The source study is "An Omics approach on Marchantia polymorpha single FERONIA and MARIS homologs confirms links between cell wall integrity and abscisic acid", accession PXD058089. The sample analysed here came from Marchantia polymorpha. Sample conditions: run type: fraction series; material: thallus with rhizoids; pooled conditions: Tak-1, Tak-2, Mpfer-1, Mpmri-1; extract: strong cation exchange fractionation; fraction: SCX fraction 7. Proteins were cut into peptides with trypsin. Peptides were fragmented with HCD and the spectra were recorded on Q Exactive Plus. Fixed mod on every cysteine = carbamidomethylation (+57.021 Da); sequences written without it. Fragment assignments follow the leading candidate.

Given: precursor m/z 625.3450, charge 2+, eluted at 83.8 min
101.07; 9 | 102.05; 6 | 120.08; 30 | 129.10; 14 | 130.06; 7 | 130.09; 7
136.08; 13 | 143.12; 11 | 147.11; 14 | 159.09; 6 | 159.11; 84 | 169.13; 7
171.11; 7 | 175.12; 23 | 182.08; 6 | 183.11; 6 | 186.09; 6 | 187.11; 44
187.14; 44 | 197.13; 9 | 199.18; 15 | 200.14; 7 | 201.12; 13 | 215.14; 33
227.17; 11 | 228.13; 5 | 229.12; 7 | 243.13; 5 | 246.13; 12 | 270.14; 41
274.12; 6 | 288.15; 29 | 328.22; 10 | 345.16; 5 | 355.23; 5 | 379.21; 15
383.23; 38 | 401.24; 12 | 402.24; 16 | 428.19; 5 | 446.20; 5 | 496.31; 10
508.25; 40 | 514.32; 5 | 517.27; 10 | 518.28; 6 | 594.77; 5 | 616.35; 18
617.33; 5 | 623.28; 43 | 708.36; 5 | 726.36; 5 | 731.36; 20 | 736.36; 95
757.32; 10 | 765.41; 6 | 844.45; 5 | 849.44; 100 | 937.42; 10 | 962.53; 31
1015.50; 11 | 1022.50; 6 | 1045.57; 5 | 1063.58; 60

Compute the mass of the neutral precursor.
Multiplying (m/z − 1.00728) by 2 gives a neutral mass of 1248.675 Da.

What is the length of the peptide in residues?
Length: 11 residues.

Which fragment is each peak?
y1 at 175.12, y3 at 379.21, y4 at 508.25, y5 at 623.28, y6 at 736.36, y7 at 849.44, y8 at 962.53, y9 at 1063.58, b2 at 187.11, b3 at 288.15, b4 at 401.24, b5 at 514.32, y9-H2O at 1045.57, b3-H2O at 270.14, b4-H2O at 383.23, b5-H2O at 496.31, a2 at 159.11, internal VT-H2O at 183.11, internal TL-CO at 187.14, internal TL-H2O at 197.13, internal LL-CO at 199.18, internal VT at 201.12, internal TL at 215.14, internal LL at 227.17, internal LD at 229.12, internal TLL at 328.22, Imm-E at 102.05, Imm-F at 120.08

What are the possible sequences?
* SVTLLLDEGFR (prob. 0.99)